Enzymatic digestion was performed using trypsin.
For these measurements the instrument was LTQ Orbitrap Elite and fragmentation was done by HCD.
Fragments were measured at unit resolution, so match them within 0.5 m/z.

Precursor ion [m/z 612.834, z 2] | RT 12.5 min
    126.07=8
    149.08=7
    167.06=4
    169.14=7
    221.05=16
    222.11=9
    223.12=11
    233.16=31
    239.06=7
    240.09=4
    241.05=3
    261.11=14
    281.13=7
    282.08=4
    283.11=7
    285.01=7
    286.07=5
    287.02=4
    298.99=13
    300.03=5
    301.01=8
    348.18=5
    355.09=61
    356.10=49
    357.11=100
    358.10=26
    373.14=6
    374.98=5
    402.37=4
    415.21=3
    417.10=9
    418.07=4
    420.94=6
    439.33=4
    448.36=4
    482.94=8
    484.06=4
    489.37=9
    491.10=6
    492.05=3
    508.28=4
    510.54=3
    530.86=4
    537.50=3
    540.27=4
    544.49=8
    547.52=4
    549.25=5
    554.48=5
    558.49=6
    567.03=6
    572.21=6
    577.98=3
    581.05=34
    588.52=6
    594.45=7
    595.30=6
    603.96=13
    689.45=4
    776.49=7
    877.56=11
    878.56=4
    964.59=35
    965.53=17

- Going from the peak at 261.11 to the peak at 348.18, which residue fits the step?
  The interval measures 87.07 and matches serine (S), residue mass 87.03.

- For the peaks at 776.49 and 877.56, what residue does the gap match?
  The gap equals 101.07 and corresponds to threonine (T), which has a residue mass of 101.05.

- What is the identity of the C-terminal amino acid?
  K, that is, lysine.

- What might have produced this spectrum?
  M[Oxidation]ISTSTVSVRK
Assignment confidence: secure

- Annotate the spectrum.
  233.16 -> a2, 261.11 -> b2, 348.18 -> b3, 402.37 -> y3, 482.94 -> y9 2+, 489.37 -> y4, 588.52 -> y5, 603.96 -> parent-H2O 2+, 689.45 -> y6, 776.49 -> y7, 877.56 -> y8, 878.56 -> y8 isotope, 964.59 -> y9, 965.53 -> y9 isotope

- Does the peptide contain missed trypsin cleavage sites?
  1 altogether: after R10.